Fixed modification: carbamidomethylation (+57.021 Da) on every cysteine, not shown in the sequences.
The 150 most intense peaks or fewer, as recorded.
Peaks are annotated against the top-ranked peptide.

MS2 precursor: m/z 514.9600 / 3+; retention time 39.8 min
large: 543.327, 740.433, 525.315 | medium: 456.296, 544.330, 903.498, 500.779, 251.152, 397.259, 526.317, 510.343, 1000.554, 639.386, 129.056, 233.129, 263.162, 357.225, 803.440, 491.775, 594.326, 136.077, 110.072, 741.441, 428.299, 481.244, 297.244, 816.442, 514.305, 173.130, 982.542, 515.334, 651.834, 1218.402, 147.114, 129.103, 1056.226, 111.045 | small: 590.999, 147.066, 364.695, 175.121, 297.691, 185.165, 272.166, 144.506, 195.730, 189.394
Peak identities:
| m/z | ion |
|---|---|
| 147.114 | y1 |
| 397.259 | y3 |
| 510.343 | y4 |
| 639.386 | y5 |
| 740.433 | y6 |
| 903.498 | y7 |
| 1000.554 | y8 |
| 500.779 | y8++ |
| 357.225 | b3 |
| 456.296 | b4 |
| 543.327 | b5 |
| 272.166 | b5++ |
| 803.440 | b7 |
| 129.103 | y1-H2O |
| 982.542 | y8-H2O |
| 491.775 | y8-H2O++ |
| 525.315 | b5-H2O |
| 263.162 | b5-H2O++ |
| 428.299 | a4 |
| 515.334 | a5 |
| 251.152 | int. IH |
| 481.244 | int. TEIH |
| 110.072 | H immonium |
| 136.077 | Y immonium |
| 526.317 | b5-H2O isotope |
| 544.330 | b5 isotope |
| 741.441 | y6 isotope |
Top hit: RVTVSPYTEIHLK
Conf.: 0.99
Calculated monoisotopic mass: 1541.8566 Da
Explained intensity: 82%
Bond coverage: 9 of 12
Residues the ladder does not order: R1-T3, H11-L12

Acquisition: Source organism: Homo sapiens. How were the ions fragmented? By HCD.